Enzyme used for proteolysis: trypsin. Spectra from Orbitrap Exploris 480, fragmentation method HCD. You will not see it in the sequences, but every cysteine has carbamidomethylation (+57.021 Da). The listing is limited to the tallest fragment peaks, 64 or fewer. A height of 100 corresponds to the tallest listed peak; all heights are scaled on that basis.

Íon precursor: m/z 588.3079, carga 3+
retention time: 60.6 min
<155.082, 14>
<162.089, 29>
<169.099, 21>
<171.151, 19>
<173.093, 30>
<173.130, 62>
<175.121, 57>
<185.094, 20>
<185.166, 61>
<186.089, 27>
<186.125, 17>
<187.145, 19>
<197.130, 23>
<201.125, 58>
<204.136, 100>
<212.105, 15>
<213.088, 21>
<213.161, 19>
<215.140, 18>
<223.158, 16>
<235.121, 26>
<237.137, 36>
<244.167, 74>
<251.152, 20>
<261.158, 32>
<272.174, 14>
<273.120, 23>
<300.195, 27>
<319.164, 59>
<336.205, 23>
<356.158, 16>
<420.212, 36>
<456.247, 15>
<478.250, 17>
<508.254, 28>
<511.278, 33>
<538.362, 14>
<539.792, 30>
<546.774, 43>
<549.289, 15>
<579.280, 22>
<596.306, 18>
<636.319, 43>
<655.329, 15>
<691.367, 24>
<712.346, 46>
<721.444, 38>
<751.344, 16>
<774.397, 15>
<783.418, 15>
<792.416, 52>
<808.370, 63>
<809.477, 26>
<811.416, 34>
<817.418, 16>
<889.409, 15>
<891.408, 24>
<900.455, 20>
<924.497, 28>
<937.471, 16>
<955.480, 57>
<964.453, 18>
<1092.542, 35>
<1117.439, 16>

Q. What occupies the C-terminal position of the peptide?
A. It is lysine (K).

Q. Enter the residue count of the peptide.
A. 17 amino acid residues.

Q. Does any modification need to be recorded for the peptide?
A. Yes, the peptide has deamidation on N15.

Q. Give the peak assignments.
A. 186.125 is y2-H2O, 204.136 is y2, 273.120 is b3, 300.195 is int(TVV), 319.164 is y3, 336.205 is int(VVH), 356.158 is b4-H2O, 420.212 is y4, 546.774 is y10++, 596.306 is y11++, 691.367 is y7, 792.416 is y8, 937.471 is y9-H2O, 955.480 is y9, 1092.542 is y10

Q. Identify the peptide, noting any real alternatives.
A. SGQTVVVHYTGTLTN(deam)GK - very strong, 99%

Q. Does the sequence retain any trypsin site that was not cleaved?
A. None.

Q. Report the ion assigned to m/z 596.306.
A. Assignment for m/z 596.306: y11++, i.e. the last 11 residues (VHYTGTLTNGK), charge 2+.